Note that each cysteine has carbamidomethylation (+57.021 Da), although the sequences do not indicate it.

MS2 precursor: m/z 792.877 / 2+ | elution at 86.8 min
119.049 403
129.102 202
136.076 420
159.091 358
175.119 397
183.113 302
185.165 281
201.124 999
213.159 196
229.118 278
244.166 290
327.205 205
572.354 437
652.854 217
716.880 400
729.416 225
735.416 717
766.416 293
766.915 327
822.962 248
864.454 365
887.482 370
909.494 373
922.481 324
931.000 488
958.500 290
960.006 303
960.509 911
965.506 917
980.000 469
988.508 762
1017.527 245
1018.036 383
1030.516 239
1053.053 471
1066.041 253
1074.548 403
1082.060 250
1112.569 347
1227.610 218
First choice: WGNDFTEYGVVAAR (almost certain)
Chemical formula: C72H101N19O22
Calculated mass: 1583.7369 Da
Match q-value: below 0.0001
Organism: Mycobacterium tuberculosis
Measured neutral mass: 1583.739 Da
Stretches of unproven order: W1-N3, G9-A13
Assigned peaks: 136.08: immonium Y; 159.09: immonium W; 175.12: y1; 327.21: int. GVVA; 572.35: y6; 735.42: y7; 864.45: y8; 965.51: y9; 1112.57: y10; 1227.61: y11

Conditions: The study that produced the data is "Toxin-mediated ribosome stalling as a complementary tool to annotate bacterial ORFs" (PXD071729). The sample was taken from Mycobacterium tuberculosis H37Rv. Digest: trypsin. MS/MS acquired on Orbitrap Eclipse.